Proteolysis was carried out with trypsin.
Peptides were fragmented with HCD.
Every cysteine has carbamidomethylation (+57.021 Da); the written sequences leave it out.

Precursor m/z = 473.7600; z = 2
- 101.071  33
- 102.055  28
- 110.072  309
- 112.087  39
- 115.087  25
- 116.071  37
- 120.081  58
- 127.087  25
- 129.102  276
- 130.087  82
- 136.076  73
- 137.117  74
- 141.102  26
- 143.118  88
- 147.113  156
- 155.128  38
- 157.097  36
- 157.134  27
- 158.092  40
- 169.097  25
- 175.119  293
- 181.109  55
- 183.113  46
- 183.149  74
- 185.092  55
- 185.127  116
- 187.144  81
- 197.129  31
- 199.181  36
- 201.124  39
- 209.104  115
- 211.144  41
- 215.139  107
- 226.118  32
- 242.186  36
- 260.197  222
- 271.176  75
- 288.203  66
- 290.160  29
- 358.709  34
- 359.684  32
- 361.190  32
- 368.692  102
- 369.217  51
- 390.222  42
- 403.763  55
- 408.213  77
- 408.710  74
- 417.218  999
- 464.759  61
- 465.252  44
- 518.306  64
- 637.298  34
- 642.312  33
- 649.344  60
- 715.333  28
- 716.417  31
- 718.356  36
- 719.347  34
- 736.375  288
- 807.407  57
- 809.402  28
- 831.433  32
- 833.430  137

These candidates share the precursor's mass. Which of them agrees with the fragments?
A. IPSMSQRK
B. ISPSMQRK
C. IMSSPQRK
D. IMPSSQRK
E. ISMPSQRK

Chosen: A (IPSMSQRK). A count of matched b and y ions gives 8 for A, 5 for B, 3 for C, 4 for D and 5 for E.

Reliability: 99%
Annotation: imm(Q) at 101.071, imm(R-NH3) at 112.087, y1-H2O at 129.102, y1-NH3 at 130.087, y1 at 147.113, internal PS-CO at 157.097, a2 at 183.149, internal PS at 185.092, b2 at 211.144, y6-H2O 2+ at 359.684, y6 2+ at 368.692, y7-H2O 2+ at 408.213, y7-NH3 2+ at 408.710, y7 2+ at 417.218, precursor-H2O 2+ at 464.759, y4 at 518.306, y5 at 649.344, y6-NH3 at 719.347, y6 at 736.375, y7 at 833.430